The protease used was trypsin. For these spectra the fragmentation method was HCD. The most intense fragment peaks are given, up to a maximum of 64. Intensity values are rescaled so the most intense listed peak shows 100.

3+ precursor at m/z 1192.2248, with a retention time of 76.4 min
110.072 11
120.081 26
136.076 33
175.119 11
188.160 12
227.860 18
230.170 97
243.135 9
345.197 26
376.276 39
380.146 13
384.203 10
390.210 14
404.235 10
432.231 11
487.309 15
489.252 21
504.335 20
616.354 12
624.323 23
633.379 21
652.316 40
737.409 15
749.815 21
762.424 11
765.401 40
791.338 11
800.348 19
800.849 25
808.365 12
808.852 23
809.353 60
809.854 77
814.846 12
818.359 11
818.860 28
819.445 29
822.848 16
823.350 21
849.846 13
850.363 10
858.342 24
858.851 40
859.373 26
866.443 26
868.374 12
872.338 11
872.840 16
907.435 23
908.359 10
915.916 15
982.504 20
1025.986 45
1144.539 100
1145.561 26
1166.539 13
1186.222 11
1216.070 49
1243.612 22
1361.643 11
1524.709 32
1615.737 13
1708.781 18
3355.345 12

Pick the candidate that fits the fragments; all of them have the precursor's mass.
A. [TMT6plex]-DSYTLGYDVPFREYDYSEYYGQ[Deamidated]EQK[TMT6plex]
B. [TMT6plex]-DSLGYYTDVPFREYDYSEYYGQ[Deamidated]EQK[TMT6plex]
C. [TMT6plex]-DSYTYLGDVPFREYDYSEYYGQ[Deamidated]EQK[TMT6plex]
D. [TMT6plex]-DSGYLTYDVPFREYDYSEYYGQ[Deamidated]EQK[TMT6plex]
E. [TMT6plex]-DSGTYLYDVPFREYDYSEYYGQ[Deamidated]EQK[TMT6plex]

[TMT6plex]-DSGYLTYDVPFREYDYSEYYGQ[Deamidated]EQK[TMT6plex], labeled D. Looking at matched b and y ions, we get 18 for A, 18 for B, 17 for C, 21 for D and 19 for E.

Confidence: confident
Annotated peaks:
- imm. F, 120.081
- imm. Y, 136.076
- tag ion, 230.170
- b1, 345.197
- y1, 376.276
- int TYD, 380.146
- a2, 404.235
- b2, 432.231
- y2-17, 487.309
- b3, 489.252
- y2, 504.335
- y3-17, 616.354
- a4, 624.323
- y3, 633.379
- b4, 652.316
- a5, 737.409
- y4, 762.424
- b5, 765.401
- int PFREYD, 808.365
- y5, 819.445
- b6, 866.443
- y6, 982.504
- b15^2+, 1025.986
- b8, 1144.539
- y7, 1145.561
- y16^2+, 1166.539
- precursor-18^3+, 1186.222
- y17^2+, 1216.070
- b9, 1243.612
- y9, 1361.643
- y10, 1524.709
- y24^2+, 1615.737